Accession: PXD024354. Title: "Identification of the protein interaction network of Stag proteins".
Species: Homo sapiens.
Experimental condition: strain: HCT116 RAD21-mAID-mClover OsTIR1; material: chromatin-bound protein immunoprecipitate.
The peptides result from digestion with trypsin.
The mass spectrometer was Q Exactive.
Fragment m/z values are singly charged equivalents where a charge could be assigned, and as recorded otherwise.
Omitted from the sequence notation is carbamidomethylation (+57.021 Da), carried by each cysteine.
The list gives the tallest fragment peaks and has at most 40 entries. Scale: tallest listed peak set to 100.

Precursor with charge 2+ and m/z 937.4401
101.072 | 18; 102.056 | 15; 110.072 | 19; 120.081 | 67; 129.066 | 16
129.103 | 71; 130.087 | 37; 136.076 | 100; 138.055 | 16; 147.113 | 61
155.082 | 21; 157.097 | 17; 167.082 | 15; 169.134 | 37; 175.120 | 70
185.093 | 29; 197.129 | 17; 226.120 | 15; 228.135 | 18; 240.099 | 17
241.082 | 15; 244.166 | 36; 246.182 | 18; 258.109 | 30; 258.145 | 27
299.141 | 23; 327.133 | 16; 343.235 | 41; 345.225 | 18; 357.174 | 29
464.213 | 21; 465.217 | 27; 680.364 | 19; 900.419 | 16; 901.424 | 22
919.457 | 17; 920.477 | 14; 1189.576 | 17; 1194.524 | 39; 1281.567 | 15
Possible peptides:
* ATNVCTRFEDSPSYVK (confidence 90%)
Modifications: only the fixed ones
Monoisotopic mass: 1872.8676 Da
Cleavages seen: 4 of 15
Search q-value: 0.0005
From protein: SWI/SNF-related matrix-associated actin-dependent regulator of chromatin subfamily A member 5 (SMARCA5, O60264)
Protein positions: 161-176
Species: Homo sapiens
Neutral mass: 1872.866 Da
Order taken from the database: A1-D10, P12-Y14
Ions assigned: 102.06 imm. E, 120.08 imm. F, 129.10 y1-H2O, 130.09 y1-NH3, 136.08 imm. Y, 147.11 y1, 155.08 b2-H2O, 246.18 y2, 680.36 y6, 1194.52 b10, 1281.57 b11